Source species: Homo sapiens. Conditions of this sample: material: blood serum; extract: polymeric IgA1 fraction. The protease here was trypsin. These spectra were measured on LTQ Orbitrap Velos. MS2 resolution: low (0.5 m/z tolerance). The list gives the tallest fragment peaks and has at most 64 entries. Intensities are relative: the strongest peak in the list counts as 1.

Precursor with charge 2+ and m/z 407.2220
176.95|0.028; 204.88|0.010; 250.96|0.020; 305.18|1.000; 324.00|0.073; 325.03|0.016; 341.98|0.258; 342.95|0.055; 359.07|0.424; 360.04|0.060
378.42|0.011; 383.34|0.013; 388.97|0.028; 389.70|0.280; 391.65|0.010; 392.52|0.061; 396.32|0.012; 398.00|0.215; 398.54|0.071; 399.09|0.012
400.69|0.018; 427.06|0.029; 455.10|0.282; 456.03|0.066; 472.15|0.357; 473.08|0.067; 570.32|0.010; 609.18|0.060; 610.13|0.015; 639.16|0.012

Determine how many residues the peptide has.
Residues: 7.

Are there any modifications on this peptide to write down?
Modifications to report: none.

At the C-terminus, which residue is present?
Arginine, i.e. R.

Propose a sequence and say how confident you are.
#1 RSNPPSR - highly likely

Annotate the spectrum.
[(341.98, "y3-NH3"), (359.07, "y3"), (360.04, "y3 iso1"), (398.00, "parent-H2O++"), (427.06, "a4"), (455.10, "b4")]

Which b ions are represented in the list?
b4.

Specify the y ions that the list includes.
y3.